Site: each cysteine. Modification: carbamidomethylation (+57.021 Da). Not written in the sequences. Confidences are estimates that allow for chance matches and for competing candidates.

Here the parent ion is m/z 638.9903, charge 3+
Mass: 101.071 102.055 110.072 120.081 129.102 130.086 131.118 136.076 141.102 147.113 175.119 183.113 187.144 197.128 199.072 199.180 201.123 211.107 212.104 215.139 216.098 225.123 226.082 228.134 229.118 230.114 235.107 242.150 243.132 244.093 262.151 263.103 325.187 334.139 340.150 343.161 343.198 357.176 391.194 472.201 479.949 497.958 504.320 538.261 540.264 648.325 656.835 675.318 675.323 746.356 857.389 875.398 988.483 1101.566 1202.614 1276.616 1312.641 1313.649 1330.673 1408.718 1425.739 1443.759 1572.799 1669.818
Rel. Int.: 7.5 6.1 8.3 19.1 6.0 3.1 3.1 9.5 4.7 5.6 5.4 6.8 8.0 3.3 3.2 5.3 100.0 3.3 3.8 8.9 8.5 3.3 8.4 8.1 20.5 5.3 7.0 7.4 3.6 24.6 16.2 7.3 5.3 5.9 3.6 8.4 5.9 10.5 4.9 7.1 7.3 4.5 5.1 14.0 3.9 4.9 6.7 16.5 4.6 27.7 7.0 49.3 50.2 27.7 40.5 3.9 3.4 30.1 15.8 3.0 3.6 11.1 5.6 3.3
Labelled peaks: 101.07 imm Q | 102.06 imm E | 110.07 imm H | 120.08 imm F | 175.12 y1+ | 187.14 internal TL-CO | 197.13 internal TL-H2O | 201.12 a2+ | 211.11 b2-H2O+ | 212.10 internal QT-H2O | 215.14 internal TL | 216.10 internal NE-CO | 225.12 internal EL-H2O | 226.08 internal NE-H2O | 228.13 internal LN | 229.12 b2+ | 230.11 internal QT | 242.15 internal LQ | 243.13 internal EL | 244.09 internal NE | 262.15 y2+ | 325.19 internal LQT-H2O | 343.16 b3+ | 343.20 internal LQT | 357.18 internal LNE | 391.19 y3+ | 472.20 b4+ | 538.26 y4+ | 656.84 y11-H2O++ | 675.32 y5+ | 746.36 y6+ | 857.39 y7-H2O+ | 875.40 y7+ | 988.48 y8+ | 1101.57 y9+ | 1202.61 y10+ | 1313.65 y11-NH3+ | 1330.67 y11+ | 1425.74 y12-H2O+ | 1443.76 y12+ | 1572.80 y13+ | 1669.82 y14-NH3+
Match: DLNELQTLIEAHFESR - 0.99
Elemental formula: C83H131N23O29; Calculated monoisotopic mass: 1913.9483 Da; Mass error: +0.4 ppm; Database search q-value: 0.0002; Species: Danio rerio; Precursor neutral mass: 1913.949 Da

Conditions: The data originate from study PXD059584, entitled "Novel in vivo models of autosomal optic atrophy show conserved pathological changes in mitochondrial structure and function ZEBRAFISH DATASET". The sample material stems from Danio rerio. Experimental condition: material: larval heads. Protease: trypsin. Source instrument: Q Exactive. The peak lists were processed by MaxQuant, which moves fragments of known charge to their 1+ m/z.